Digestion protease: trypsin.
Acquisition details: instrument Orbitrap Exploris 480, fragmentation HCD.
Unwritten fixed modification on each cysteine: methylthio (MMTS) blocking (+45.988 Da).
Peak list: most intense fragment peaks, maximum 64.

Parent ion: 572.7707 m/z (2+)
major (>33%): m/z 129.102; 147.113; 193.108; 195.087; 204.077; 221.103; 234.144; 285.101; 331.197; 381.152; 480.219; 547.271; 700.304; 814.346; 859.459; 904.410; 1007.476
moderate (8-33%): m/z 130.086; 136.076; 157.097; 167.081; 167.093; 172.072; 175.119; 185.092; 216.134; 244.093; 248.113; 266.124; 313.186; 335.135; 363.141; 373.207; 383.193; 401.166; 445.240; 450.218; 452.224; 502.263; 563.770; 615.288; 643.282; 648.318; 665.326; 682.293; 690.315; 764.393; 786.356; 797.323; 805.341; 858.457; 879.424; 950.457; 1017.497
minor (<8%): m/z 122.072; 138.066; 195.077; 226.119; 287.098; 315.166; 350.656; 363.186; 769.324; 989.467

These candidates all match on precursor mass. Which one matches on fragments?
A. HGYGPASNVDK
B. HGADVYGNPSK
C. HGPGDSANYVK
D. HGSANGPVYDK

B. Compare the matched b and y ions: 4 for A, 18 for B, 4 for C and 4 for D.

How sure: very strong
Annotated peaks: y1-H2O 129.102; y1-NH3 130.086; imm Y 136.076; y1 147.113; internal PS-CO 157.097; internal PS-H2O 167.081; a2 167.093; internal GN 172.072; internal PS 185.092; b2 195.087; y2-H2O 216.134; y2 234.144; internal GAD 244.093; b3-H2O 248.113; b3 266.124; y3-H2O 313.186; y3 331.197; internal YGN 335.135; b7++ 350.656; b4-H2O 363.141; b4 381.152; y4 445.240; a5 452.224; b5 480.219; y5 502.263; precursor-H2O++ 563.770; a6 615.288; b6 643.282; y6 665.326; b7-H2O 682.293; b7 700.304; y7 764.393; a8 786.356; b8-NH3 797.323; b8 814.346; y8 879.424; y9 950.457; y10-H2O 989.467; y10 1007.476